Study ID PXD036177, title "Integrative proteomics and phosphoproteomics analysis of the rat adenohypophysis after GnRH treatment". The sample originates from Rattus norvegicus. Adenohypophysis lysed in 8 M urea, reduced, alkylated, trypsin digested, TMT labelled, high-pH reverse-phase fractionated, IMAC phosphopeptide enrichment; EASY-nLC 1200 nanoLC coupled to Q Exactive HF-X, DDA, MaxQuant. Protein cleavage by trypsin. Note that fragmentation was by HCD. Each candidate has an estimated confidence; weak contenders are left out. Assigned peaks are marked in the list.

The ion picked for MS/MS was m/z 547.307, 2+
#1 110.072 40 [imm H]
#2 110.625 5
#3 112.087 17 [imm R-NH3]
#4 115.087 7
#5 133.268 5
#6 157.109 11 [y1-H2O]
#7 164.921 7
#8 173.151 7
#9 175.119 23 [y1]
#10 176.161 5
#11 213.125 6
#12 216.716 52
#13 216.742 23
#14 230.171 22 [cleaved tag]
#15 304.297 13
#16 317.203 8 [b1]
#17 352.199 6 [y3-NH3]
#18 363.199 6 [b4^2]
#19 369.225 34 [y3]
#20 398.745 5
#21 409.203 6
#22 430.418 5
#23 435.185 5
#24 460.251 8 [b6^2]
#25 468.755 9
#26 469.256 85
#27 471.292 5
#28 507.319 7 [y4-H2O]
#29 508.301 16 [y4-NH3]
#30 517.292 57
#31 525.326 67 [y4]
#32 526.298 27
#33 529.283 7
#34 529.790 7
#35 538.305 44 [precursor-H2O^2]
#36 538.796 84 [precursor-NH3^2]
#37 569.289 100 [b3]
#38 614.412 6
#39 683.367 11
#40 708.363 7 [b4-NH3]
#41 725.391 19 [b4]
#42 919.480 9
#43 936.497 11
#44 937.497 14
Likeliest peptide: (tmt)-SHDRPPR
Assignment confidence: 80%
Not ruled out: none